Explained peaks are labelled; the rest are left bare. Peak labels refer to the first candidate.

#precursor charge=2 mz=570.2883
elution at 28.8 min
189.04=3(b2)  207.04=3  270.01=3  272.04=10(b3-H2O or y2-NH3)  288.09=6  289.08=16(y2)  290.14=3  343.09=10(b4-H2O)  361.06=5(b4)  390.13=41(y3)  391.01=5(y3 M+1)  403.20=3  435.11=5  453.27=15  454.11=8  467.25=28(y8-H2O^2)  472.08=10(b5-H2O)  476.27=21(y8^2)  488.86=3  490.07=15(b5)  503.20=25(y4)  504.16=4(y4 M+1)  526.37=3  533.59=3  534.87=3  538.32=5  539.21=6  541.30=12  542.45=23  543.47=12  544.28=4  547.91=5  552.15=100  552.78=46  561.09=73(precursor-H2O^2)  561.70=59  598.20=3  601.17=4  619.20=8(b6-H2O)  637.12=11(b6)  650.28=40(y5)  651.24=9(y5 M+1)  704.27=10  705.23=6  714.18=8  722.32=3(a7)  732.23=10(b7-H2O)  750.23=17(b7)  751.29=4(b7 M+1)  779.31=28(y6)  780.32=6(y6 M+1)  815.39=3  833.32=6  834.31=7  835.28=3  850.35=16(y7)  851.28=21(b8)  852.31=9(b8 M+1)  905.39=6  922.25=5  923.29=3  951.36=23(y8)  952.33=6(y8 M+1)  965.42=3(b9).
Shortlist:
#1 STTAEFLTNR (confident)
Precursor mass error: +0.2 ppm | Matched intensity: 55% | Backbone bonds with an ion: 8 of 9 | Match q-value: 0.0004 | Measured neutral mass: 1138.562 Da | Order taken from the database: S1-T2

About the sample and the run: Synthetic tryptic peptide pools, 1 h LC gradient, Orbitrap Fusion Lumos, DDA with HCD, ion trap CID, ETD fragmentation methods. Conditions of this sample: run type: standard; material: synthetic tryptic peptide pool. Fragmentation = CID. Fragment masses are of low resolution, good to about 0.5 m/z. Material: synthetic peptides.